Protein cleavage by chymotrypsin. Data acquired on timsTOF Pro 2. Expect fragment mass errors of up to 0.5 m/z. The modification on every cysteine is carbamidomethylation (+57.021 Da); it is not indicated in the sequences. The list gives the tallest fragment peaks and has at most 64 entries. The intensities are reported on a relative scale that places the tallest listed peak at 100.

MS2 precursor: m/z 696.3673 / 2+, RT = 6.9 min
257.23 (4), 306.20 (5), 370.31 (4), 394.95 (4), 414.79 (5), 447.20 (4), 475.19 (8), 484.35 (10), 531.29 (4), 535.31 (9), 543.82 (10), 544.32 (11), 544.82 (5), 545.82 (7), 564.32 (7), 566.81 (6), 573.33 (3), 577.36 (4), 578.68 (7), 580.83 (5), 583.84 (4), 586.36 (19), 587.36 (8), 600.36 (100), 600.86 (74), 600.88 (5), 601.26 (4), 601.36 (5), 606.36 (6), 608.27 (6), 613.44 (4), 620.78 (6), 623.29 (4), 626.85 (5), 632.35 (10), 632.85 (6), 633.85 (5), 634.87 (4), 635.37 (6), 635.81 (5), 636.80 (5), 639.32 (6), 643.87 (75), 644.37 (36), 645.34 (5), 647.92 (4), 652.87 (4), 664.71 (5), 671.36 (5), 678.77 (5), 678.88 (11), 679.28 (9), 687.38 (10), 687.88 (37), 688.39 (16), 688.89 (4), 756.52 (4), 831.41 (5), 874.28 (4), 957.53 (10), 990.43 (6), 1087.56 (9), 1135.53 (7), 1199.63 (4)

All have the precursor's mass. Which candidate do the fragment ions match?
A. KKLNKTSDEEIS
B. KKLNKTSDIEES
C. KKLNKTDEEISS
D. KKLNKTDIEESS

C

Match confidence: secure
Peak annotations:
mz,ion
257.23,b2
306.20,y3
370.31,b3
484.35,b4
543.82,b9(2+)
564.32,y5
600.36,b10(2+)
632.35,y11(2+)
643.87,b11(2+)
679.28,y6
687.38,prec-18(2+)
957.53,b8
1135.53,y10
1199.63,b10